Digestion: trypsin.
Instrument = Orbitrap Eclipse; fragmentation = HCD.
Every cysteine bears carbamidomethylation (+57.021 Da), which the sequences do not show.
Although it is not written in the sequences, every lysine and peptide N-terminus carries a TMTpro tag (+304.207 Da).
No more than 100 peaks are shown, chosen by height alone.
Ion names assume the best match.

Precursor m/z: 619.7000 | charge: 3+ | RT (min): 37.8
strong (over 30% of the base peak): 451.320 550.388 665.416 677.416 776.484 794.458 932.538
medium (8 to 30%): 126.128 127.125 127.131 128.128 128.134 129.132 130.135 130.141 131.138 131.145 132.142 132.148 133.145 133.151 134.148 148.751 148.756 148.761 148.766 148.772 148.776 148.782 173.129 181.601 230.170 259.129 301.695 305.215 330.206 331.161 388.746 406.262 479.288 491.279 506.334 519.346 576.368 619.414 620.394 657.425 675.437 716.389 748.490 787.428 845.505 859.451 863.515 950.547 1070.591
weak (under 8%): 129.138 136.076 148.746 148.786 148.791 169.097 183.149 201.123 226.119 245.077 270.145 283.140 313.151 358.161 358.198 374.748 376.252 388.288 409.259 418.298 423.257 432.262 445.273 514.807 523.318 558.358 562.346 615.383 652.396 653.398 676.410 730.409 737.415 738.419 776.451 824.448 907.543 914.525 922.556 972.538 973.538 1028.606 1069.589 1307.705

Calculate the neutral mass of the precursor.
1856.078 Da, obtained as 3 × (m/z − 1.00728).

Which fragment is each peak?
126.128 is tag reporter, 127.125 is tag reporter, 127.131 is tag reporter, 128.128 is tag reporter, 128.134 is tag reporter, 129.132 is tag reporter, 129.138 is tag reporter, 130.135 is tag reporter, 130.141 is tag reporter, 131.138 is tag reporter, 131.145 is tag reporter, 132.142 is tag reporter, 132.148 is tag reporter, 133.145 is tag reporter, 133.151 is tag reporter, 134.148 is tag reporter, 173.129 is SL-CO internal, 201.123 is SL internal, 245.077 is ED internal, 305.215 is cleaved tag, 331.161 is GVSS internal, 358.161 is LED internal, 406.262 is b1, 445.273 is y5-H2O^2, 451.320 is y1, 519.346 is b2, 550.388 is y2, 665.416 is y3, 677.416 is b4, 748.490 is a5, 776.451 is y4-H2O, 776.484 is b5, 794.458 is y4, 845.505 is b6-H2O, 863.515 is b6, 907.543 is y5, 922.556 is a7, 932.538 is b7-H2O, 950.547 is b7, 1307.705 is b10

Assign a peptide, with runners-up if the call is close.
TLTGVSSLEDVK
Assignment confidence: 99%
Lower-ranked matches: n/a

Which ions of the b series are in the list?
b1, b2, b4, b5, b6, b7 and b10.

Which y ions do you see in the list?
y1, y2, y3, y4 and y5.